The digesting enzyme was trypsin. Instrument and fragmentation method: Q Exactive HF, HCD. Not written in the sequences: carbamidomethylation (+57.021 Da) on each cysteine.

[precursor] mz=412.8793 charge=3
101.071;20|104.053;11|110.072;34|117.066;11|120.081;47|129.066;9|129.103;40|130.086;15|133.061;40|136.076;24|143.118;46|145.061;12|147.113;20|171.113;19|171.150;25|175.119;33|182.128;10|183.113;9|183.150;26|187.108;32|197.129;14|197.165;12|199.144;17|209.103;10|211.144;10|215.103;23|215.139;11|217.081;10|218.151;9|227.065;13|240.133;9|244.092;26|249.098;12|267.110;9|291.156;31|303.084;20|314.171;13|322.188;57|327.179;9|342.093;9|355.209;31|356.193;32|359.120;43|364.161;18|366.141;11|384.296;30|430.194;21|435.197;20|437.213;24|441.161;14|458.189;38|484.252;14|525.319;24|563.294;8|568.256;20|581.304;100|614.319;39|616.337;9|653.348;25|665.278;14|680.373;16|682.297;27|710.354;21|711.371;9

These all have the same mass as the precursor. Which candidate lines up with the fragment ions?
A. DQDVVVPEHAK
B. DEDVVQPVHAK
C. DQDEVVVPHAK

Candidate A, DQDVVVPEHAK. Matching the b and y ions to the spectrum gives 10 for A, 3 for B and 5 for C.

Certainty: very strong
Assignments: [(101.071, "Q immonium"), (110.072, "H immonium"), (129.103, "y1-H2O"), (130.086, "y1-NH3"), (147.113, "y1"), (218.151, "y2"), (227.065, "b2-NH3"), (244.092, "b2"), (291.156, "y5(2+)"), (314.171, "DVV internal"), (342.093, "b3-NH3"), (355.209, "y3"), (359.120, "b3"), (364.161, "PEH internal"), (430.194, "a4"), (435.197, "PEHA internal"), (441.161, "b4-NH3"), (458.189, "b4"), (484.252, "y4"), (563.294, "y5-H2O"), (581.304, "y5"), (680.373, "y6")]